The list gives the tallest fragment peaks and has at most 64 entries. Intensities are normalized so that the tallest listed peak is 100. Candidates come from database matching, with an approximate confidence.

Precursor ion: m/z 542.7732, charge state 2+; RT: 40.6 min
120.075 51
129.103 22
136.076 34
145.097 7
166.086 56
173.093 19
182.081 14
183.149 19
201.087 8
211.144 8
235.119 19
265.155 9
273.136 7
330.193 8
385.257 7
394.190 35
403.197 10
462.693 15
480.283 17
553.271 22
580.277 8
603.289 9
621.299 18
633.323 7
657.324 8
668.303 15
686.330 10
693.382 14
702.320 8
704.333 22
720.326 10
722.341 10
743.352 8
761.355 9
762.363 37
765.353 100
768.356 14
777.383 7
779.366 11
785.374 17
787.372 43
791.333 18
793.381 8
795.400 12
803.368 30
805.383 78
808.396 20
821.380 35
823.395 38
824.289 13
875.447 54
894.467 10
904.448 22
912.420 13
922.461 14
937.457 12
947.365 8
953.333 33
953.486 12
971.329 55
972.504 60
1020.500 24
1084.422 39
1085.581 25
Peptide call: EAVQEYAKF
How sure: 90%
Elemental formula: C50H73N11O16
Calculated mass: 1083.5237 Da
Mass error: +7.5 ppm
Share of listed intensity explained: 11%
Bond coverage: 4 of 8
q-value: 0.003
Taxon: Homo sapiens
Observed mass: 1083.532 Da
Residues the ladder does not order: E1-A2, V3-Q4, E5-Y6, A7-K8
Peak assignments:
y1+ +F 166.086
y5+ 657.324
b2+ +EA 201.087
b6+ 720.326
y6-NH3+ 768.356
a2+ 173.093
imm(Y) 136.076

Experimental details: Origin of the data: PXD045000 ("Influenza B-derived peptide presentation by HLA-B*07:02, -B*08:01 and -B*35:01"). The sample material stems from Homo sapiens. Experimental condition: strain: C1R.B*35:01; material: B-lymphoblastoid cells; genotype: transfected with HLA-B*35:01; treatment: uninfected; extract: HLA class I peptides immunopurified with W6/32 antibody; fraction: pool 6. Digestion enzyme: none used. Tandem mass spectra were obtained on Q Exactive.